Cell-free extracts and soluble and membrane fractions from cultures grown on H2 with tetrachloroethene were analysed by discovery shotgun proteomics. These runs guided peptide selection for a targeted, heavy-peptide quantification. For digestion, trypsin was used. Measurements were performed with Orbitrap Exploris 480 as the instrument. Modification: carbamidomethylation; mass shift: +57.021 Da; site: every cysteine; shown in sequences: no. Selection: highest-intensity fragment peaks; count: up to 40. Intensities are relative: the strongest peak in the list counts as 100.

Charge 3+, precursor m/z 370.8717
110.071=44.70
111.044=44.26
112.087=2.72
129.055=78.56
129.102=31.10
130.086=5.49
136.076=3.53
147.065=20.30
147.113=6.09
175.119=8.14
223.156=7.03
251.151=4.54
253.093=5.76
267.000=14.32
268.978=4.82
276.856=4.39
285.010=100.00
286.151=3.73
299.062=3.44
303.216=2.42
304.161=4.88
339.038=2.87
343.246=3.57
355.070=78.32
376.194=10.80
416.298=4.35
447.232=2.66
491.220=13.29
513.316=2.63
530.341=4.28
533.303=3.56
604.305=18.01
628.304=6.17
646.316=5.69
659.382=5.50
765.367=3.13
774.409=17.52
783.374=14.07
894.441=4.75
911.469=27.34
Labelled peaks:
imm(H): 110.071
imm(R-NH3): 112.087
y1-H2O: 129.102
y1-NH3: 130.086
y1: 147.113
y2: 303.216
y3: 416.298
y7-H2O(2+): 447.232
y4-NH3: 513.316
y4: 530.341
y5: 659.382
y6: 774.409
y7-NH3: 894.441
y7: 911.469
Assignment: AKHDENIRK
Conf.: 99%
Next best: none
PTMs: none; Intensity explained: 26%; Cleavages seen: 7 of 8